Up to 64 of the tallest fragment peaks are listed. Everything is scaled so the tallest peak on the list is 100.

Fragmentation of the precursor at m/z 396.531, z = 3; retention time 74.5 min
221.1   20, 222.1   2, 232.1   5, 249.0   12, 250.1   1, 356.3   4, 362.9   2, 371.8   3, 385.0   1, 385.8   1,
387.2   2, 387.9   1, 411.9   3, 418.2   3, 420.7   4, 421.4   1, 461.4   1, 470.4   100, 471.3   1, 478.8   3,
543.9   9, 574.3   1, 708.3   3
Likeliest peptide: TFVEHGVADGR - 99%
Modifications: none
Calculated monoisotopic mass: 1186.5731 Da
Intensity explained: 90%
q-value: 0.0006
Protein match: monodehydroascorbate reductase (NADH) (KIW84_070820, A0A9D4ZSE2)
Species: Pisum sativum
Order not fixed by the main ion series: G6-V7, A8-D9, G10-R11
Marked peaks:
y9²⁺	470.4
a2	221.1
b2	249.0
y10²⁺	543.9
y2	232.1
y7²⁺	356.3
y8²⁺	420.7
b9²⁺	478.8
y8-H2O²⁺	411.9
y4	418.2
y10³⁺	362.9
y6	574.3

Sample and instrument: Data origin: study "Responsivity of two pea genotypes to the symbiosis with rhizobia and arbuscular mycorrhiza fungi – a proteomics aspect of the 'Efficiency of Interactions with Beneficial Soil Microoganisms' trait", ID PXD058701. Sample origin: Lathyrus oleraceus. The study compares root proteome responses of a highly symbiotically responsive pea genotype (k-8274) and a low-responsive genotype (k-3358) grown in non-sterile soil. Plants were left uninoculated, given mineral nitrogen, inoculated with rhizobia, or co-inoculated with rhizobia and arbuscular mycorrhizal fungi, and roots were harvested after four weeks. This deposit holds only a subset of runs (control and rhizobia plus AMF). Digest: trypsin. Instrument: LTQ Orbitrap (fragmentation by CID). Fragment masses are of low resolution, good to about 0.5 m/z.